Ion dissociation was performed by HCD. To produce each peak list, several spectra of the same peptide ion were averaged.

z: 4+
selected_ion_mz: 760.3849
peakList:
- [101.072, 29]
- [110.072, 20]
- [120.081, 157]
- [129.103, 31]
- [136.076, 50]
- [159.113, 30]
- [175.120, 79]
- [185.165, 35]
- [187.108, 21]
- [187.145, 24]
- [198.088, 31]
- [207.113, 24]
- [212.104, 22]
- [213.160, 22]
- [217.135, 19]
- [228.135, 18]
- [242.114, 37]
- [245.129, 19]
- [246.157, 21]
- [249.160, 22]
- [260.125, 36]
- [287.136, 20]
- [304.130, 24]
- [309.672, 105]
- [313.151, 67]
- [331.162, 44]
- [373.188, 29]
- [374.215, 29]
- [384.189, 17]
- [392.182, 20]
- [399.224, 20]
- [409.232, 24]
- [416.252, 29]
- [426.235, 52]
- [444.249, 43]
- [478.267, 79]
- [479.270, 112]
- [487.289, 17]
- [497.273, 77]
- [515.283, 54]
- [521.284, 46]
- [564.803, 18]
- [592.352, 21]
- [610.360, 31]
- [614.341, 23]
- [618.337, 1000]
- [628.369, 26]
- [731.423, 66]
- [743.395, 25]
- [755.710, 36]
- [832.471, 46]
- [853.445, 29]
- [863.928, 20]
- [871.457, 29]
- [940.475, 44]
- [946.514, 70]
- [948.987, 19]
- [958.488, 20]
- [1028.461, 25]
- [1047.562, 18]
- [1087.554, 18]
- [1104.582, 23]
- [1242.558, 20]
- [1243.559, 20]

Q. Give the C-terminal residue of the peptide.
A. R = arginine.

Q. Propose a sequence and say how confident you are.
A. TGTALALDGASFSAQTTLNNGTNTIPFQAR, probability 99%

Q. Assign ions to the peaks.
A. 175.120: y1; 246.157: y2; 374.215: y3; 521.284: y4; 618.337: y5; 309.672: y5^2; 731.423: y6; 832.471: y7; 946.514: y8; 1047.562: y9; 1104.582: y10; 260.125: b3; 331.162: b4; 444.249: b5; 515.283: b6; 628.369: b7; 743.395: b8; 871.457: b10; 958.488: b11; 242.114: b3-18; 313.151: b4-18; 426.235: b5-18; 497.273: b6-18; 610.360: b7-18; 853.445: b10-18; 940.475: b11-18; 1087.554: b12-18; 416.252: a5; 487.289: a6; 217.135: int. PF-28; 228.135: int. LN; 245.129: int. PF; 287.136: int. SAQ; 373.188: int. PFQ; 101.072: imm. Q; 120.081: imm. F

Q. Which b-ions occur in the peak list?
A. b3, b4, b5, b6, b7, b8, b10 and b11.